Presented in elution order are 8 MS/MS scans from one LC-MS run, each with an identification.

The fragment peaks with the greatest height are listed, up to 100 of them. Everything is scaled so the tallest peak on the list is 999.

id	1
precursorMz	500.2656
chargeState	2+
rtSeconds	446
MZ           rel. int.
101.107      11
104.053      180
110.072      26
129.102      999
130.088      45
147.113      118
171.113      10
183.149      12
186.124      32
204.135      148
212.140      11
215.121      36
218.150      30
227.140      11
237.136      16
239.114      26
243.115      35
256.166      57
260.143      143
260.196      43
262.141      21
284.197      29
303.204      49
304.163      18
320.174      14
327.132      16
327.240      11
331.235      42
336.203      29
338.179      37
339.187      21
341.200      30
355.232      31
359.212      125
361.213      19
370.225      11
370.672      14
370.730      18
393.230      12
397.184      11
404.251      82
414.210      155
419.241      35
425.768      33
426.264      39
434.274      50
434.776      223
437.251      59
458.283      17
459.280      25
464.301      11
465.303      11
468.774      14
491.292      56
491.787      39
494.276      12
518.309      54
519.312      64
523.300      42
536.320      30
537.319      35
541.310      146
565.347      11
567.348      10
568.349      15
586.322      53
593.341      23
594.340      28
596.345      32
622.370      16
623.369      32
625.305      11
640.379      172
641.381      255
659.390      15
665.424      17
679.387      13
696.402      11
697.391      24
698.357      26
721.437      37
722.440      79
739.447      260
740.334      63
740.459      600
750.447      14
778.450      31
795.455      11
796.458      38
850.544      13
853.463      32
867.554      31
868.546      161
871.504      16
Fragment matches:
147.11	y1 +K
260.20	y2 +I
586.32	y5 +PND
414.21	b4
625.31	b6 +PN
740.33	b7 +D
370.67	b7 2+
129.10	y1-H2O
130.09	y1-NH3
397.18	b4-NH3
101.11	immonium K
Peptide call: RAADPNDIK (0.90)
Likely co-fragmented peptide: MKVVHTVGK, charge 2, m/z 499.80; its peaks: y2 204.14, b2 260.14, y3 303.20, b3 359.21, y4 404.25, b4 458.28, y5 541.31, y6 640.38, y7 739.45, b7 795.46

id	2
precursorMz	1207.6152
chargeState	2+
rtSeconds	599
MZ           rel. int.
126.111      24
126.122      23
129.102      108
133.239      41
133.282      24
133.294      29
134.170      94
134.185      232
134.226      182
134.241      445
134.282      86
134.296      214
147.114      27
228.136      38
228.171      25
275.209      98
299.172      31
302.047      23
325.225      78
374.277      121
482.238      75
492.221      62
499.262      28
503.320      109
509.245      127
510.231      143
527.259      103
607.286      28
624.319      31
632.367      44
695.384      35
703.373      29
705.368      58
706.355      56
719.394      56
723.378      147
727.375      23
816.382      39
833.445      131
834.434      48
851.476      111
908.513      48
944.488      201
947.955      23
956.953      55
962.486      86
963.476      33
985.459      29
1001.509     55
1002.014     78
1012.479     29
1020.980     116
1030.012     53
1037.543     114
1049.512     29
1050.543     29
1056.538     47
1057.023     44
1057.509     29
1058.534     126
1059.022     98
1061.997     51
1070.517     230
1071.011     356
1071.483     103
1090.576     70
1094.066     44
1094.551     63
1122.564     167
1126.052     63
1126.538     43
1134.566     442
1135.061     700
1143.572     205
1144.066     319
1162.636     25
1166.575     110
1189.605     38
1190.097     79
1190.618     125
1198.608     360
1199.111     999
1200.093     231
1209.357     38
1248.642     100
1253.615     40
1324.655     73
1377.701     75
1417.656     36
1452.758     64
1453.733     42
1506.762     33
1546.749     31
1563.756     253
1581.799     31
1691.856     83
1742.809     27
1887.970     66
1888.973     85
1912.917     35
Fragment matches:
147.11	y1 +K
275.21	y2 +K
374.28	y3 +V
503.32	y4 +E
632.37	y5 +E
719.39	y6 +S
833.45	y7 +N
962.49	y8 +E
1090.58	y9 +K
1248.64	y11 +SA
1377.70	y12 +E
1563.76	y14 +GE
1691.86	y15 +K
1887.97	y17 +PV
944.49	y17 2+
1001.51	y18 2+ +N
1030.01	y19 2+ +G
1058.53	y20 2+ +G
1094.07	y21 2+ +A
1122.56	y22 2+ +G
228.14	b3 +GLG
299.17	b4 +A
527.26	b7 +GGN
624.32	b8 +P
723.38	b9 +V
851.48	b10 +K
1037.54	b12 +GE
1166.58	b13 +E
1253.62	b14 +S
1324.66	b15 +A
1452.76	b16 +K
1581.80	b17 +E
1020.98	b21 2+
1070.52	b22 2+ +V
1134.57	b23 2+ +K
129.10	y1-H2O
1546.75	y14-NH3
1049.51	y20-H2O 2+
509.25	b7-H2O
510.23	b7-NH3
607.29	b8-NH3
705.37	b9-H2O
706.36	b9-NH3
947.96	b20-NH3 2+
1012.48	b21-NH3 2+
1062.00	b22-NH3 2+
1126.05	b23-NH3 2+
499.26	a7
695.38	a9
1198.61	prec-H2O 2+
1199.11	prec-NH3 2+
228.17	internal VK
325.23	internal PVK
1002.01	y18 2+ isotope
1071.01	b22 2+ isotope
1135.06	b23 2+ isotope
1888.97	y17 isotope
Peptide call: GLGAGGNPVKGEESAKENSEEVKK (0.99)

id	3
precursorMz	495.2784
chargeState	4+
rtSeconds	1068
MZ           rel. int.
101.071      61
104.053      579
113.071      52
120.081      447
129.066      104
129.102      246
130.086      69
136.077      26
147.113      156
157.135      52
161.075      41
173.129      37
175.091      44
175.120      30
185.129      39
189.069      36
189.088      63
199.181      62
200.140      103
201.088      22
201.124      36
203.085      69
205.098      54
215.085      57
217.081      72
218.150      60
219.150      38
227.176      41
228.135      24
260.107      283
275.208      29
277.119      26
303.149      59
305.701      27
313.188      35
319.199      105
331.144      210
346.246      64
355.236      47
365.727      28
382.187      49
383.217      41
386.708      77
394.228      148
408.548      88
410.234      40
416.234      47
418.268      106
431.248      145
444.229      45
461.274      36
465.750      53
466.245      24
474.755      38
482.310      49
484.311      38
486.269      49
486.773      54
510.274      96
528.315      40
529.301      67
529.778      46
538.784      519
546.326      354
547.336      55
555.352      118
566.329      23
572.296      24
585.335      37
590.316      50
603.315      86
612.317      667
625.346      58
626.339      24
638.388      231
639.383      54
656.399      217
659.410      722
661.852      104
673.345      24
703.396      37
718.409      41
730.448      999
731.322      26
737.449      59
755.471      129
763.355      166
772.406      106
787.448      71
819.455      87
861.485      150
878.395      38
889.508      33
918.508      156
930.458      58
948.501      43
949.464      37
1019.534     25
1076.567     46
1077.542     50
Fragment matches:
147.11	y1 +K
275.21	y2 +K
346.25	y3 +A
461.27	y4 +D
590.32	y5 +E
718.41	y6 +K
819.46	y7 +T
410.23	y7 2+
948.50	y8 +E
474.76	y8 2+
1019.53	y9 +A
510.27	y9 2+
1076.57	y10 +G
538.78	y10 2+
612.32	y11 2+ +F
408.55	y11 3+
661.85	y12 2+ +V
484.31	b4
555.35	b5 +A
656.40	b6 +T
755.47	b7 +V
129.10	y1-H2O
130.09	y1-NH3
465.75	y8-H2O 2+
466.25	y8-NH3 2+
529.78	y10-H2O 2+
603.32	y11-H2O 2+
638.39	b6-H2O
120.08	immonium F
Peptide call: KLIEATVFGAETKEDAKK (0.99)

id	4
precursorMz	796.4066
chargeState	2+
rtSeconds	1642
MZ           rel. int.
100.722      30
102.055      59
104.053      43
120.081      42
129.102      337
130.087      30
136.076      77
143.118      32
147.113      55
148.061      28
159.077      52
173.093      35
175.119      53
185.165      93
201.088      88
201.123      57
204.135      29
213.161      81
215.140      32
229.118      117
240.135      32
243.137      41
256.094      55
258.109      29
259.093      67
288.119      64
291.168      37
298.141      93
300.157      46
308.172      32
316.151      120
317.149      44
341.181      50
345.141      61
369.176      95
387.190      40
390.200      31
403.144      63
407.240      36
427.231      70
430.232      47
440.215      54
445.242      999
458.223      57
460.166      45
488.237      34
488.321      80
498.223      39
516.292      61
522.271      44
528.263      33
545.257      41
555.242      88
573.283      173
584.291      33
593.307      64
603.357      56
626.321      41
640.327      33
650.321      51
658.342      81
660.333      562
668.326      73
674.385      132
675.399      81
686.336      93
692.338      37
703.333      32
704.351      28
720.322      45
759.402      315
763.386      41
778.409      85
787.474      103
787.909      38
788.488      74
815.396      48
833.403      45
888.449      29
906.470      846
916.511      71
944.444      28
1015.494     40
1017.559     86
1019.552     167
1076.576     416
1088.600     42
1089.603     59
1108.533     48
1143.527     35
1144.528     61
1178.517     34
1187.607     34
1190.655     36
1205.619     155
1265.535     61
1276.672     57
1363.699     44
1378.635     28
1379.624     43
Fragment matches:
147.11	y1 +K
204.14	y2 +G
291.17	y3 +S
445.24	y5 +PG
660.33	y8 +SGA
759.40	y9 +V
906.47	y10 +F
1019.55	y11 +I
1076.58	y12 +G
1205.62	y13 +E
1363.70	y15 +SA
229.12	b2 +LD
316.15	b3 +S
387.19	b4 +A
686.34	b7 +EGI
833.40	b8 +F
129.10	y1-H2O
130.09	y1-NH3
427.23	y5-H2O
1187.61	y13-H2O
298.14	b3-H2O
369.18	b4-H2O
498.22	b5-H2O
555.24	b6-H2O
668.33	b7-H2O
815.40	b8-H2O
201.12	a2
658.34	a7
159.08	internal SA
173.09	internal AE-CO
201.09	internal AE
258.11	internal AEG
288.12	internal SAE
300.16	internal EGI
345.14	internal SAEG
403.14	internal DSAE
102.06	immonium E
120.08	immonium F
Peptide call: LDSAEGIFVSGAPGSGK (0.99)

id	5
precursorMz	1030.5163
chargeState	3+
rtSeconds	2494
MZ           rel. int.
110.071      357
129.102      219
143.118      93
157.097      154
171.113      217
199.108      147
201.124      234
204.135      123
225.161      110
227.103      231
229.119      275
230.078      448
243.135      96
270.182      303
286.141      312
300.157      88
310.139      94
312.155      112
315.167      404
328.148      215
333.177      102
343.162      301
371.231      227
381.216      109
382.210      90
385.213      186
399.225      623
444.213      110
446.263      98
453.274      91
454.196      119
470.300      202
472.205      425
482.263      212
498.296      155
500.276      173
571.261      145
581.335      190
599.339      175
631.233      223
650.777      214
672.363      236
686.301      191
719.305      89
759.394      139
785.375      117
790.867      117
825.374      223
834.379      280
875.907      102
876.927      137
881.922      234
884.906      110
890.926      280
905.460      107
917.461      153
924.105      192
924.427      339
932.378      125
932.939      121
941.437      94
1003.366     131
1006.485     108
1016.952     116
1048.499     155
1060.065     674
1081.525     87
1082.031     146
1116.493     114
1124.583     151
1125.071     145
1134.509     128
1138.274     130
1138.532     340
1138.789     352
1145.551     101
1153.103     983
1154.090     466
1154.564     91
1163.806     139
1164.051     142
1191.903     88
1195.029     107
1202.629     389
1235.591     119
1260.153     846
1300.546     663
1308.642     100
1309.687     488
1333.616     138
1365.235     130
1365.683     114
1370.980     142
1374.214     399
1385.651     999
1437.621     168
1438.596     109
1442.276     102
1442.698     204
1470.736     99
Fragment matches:
204.14	y2 +GK
333.18	y3 +E
446.26	y4 +I
672.36	y6 +PE
759.39	y7 +S
917.46	y9 +GT
1048.50	y10 +M
905.46	y16 2+
1060.07	y19 2+ +PIV
1124.58	y20 2+ +E
1153.10	y21 2+ +G
1202.63	y22 2+ +V
1260.15	y23 2+ +D
1309.69	y24 2+ +V
1374.21	y25 2+ +E
230.08	b3 +DGG
343.16	b4 +I
472.21	b5 +E
686.30	b7 +VD
785.38	b8 +V
129.10	y1-H2O
315.17	y3-H2O
1365.68	y25-NH3 2+
454.20	b5-H2O
444.21	a5
286.14	internal VGE
300.16	internal GIE
399.23	internal GIEV
Peptide call: DGGIEVDVGEPIVVYRETIMGTSPEIEGK (0.99)

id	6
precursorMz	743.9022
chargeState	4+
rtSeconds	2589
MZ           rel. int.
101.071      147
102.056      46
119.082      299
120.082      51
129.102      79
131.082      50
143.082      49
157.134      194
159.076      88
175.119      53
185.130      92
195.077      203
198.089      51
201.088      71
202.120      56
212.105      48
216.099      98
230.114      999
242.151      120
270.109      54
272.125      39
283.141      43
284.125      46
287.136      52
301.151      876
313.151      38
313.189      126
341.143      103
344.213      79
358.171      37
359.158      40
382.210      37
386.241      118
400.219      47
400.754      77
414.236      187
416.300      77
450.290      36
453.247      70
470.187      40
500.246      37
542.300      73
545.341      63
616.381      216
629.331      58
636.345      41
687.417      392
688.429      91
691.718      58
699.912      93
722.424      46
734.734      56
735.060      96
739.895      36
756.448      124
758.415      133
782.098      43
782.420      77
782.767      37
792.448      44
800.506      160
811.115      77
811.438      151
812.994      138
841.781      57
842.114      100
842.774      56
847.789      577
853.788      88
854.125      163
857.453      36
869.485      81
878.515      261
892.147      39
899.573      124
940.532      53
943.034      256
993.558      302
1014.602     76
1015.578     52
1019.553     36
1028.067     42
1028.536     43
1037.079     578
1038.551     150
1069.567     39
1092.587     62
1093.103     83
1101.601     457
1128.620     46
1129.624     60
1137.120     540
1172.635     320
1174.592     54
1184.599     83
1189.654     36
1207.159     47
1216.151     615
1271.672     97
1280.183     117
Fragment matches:
175.12	y1 +R
416.30	y3 +KL
545.34	y4 +E
616.38	y5 +A
687.42	y6 +A
344.21	y6 2+
800.51	y7 +I
400.75	y7 2+
899.57	y8 +V
450.29	y8 2+
1014.60	y9 +D
1129.62	y10 +D
699.91	y12 2+ +RI
756.45	y13 2+ +L
812.99	y14 2+ +L
878.52	y15 2+ +M
943.03	y16 2+ +E
993.56	y17 2+ +T
1037.08	y18 2+ +S
691.72	y18 3+
1101.60	y19 2+ +E
734.73	y19 3+
1137.12	y20 2+ +A
758.42	y20 3+
1172.64	y21 2+ +A
782.10	y21 3+
1216.15	y22 2+ +S
1280.18	y23 2+ +Q
853.79	y23 3+
230.11	b2 +TQ
301.15	b3 +A
414.24	b4 +I
542.30	b5 +Q
629.33	b6 +S
1028.07	y18-H2O 2+
1092.59	y19-H2O 2+
1207.16	y22-H2O 2+
1271.67	y23-NH3 2+
212.11	b2-H2O
283.14	b3-H2O
284.13	b3-NH3
202.12	a2
386.24	a4
131.08	internal SA-CO
143.08	internal AA
157.13	internal AI-CO
159.08	internal SA
185.13	internal AI
198.09	internal QS-H2O
201.09	internal AE
216.10	internal QS
242.15	internal IQ
272.13	internal AAE
287.14	internal QSA
313.19	internal QAI
358.17	internal QSAA
359.16	internal SAAE
400.22	internal AIQS
500.25	internal RIDD
101.07	immonium Q
102.06	immonium E
854.13	y23 3+ isotope
Peptide call: TQAIQSAAESTEMLLRIDDVIAAEKLR (0.99)

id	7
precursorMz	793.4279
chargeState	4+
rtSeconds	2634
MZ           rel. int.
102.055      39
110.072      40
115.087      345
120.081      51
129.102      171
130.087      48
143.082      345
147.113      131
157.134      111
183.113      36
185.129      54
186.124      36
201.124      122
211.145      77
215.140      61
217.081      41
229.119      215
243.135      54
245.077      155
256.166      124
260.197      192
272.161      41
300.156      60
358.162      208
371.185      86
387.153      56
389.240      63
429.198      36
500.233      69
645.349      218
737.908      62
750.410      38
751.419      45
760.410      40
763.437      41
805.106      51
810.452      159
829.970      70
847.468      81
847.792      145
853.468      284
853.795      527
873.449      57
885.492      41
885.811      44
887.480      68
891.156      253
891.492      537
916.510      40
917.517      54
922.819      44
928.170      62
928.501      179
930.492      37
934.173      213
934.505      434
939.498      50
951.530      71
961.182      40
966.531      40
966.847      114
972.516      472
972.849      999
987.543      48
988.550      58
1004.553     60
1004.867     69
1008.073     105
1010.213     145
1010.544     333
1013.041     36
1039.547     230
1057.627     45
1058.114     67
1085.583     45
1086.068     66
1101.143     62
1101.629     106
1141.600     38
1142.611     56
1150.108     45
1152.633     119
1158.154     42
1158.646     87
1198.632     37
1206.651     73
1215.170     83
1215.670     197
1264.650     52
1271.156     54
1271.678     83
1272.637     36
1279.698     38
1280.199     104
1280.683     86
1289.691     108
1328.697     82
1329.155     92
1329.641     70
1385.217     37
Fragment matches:
147.11	y1 +K
260.20	y2 +I
389.24	y3 +E
763.44	y6 +NFI
1039.55	y8 +FE
1152.63	y9 +I
1289.69	y10 +H
645.35	y10 2+
737.91	y12 2+ +GK
829.97	y14 2+ +AL
887.48	y15 2+ +D
951.53	y16 2+ +K
1008.07	y17 2+ +L
1158.15	y20 2+ +NSV
1215.17	y21 2+ +N
810.45	y21 3+
1279.70	y22 2+ +E
853.47	y22 3+
891.16	y23 3+ +L
934.17	y24 3+ +E
972.52	y25 3+ +D
1010.21	y26 3+ +L
143.08	b2 +AA
256.17	b3 +L
500.23	b5 +DE
760.41	b21 3+
129.10	y1-H2O
130.09	y1-NH3
1271.68	y10-H2O
1206.65	y21-NH3 2+
115.09	a2
300.16	internal ALD
358.16	internal LDE
429.20	internal ALDE
102.06	immonium E
110.07	immonium H
120.08	immonium F
853.80	y22 3+ isotope
891.49	y23 3+ isotope
934.51	y24 3+ isotope
972.85	y25 3+ isotope
1010.54	y26 3+ isotope
1158.65	y20 2+ isotope
1215.67	y21 2+ isotope
1280.20	y22 2+ isotope
Peptide call: AALDELENNSVLKDALGKHIFENFIEIK (0.99)

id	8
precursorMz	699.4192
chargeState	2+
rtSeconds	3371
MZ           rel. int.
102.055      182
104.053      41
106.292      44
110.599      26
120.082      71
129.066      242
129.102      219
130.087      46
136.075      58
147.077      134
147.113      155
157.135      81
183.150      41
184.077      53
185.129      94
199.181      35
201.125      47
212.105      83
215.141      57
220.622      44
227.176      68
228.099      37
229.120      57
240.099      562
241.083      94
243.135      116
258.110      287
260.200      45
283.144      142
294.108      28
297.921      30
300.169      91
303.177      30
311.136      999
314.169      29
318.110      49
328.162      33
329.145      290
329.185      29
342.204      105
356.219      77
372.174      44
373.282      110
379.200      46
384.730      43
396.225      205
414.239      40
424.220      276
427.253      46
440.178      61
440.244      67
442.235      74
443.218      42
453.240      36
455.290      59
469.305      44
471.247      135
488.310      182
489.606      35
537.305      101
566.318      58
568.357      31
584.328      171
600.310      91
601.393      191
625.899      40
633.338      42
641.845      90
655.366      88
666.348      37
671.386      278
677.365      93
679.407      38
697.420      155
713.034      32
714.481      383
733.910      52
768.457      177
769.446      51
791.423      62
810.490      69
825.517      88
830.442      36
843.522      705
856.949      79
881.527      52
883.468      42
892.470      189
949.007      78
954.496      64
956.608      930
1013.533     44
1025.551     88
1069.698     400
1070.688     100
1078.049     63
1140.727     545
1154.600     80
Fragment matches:
147.11	y1 +K
260.20	y2 +L
373.28	y3 +L
488.31	y4 +D
601.39	y5 +L
714.48	y6 +L
843.52	y7 +E
956.61	y8 +L
1069.70	y9 +L
1140.73	y10 +A
258.11	b2 +EQ
329.15	b3 +A
442.24	b4 +L
1025.55	b9
129.10	y1-H2O
130.09	y1-NH3
825.52	y7-H2O
625.90	y11-H2O 2+
240.10	b2-H2O
241.08	b2-NH3
311.14	b3-H2O
424.22	b4-H2O
537.31	b5-H2O
666.35	b6-H2O
102.06	a1
414.24	a4
157.14	internal AL-CO
185.13	internal AL
199.18	internal LL-CO
201.13	internal LD-CO
215.14	internal LE-CO
227.18	internal LL
229.12	internal LD
243.14	internal LE
342.20	internal LLD
356.22	internal LLE
455.29	internal LLDL
469.31	internal LLEL
471.25	internal ELLD
Peptide call: EQALLELLDLLK (0.99)

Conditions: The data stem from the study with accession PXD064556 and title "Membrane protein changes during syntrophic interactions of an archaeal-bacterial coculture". Species listed for the study: Nitratidesulfovibrio vulgaris str. Hildenborough and Methanococcus maripaludis S2. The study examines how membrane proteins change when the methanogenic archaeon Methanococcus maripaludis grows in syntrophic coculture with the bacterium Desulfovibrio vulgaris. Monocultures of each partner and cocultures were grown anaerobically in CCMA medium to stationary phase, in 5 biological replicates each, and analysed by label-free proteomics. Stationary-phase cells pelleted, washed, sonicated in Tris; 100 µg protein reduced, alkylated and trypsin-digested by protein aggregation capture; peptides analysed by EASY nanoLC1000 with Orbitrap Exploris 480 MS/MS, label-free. Sample details: treatment: monoculture; material: whole cells; medium: CCMA medium, anaerobic, 37 °C; time: stationary phase. The digesting enzyme was trypsin. The measurements used Orbitrap Exploris 480 as the mass spectrometer and HCD for fragmentation.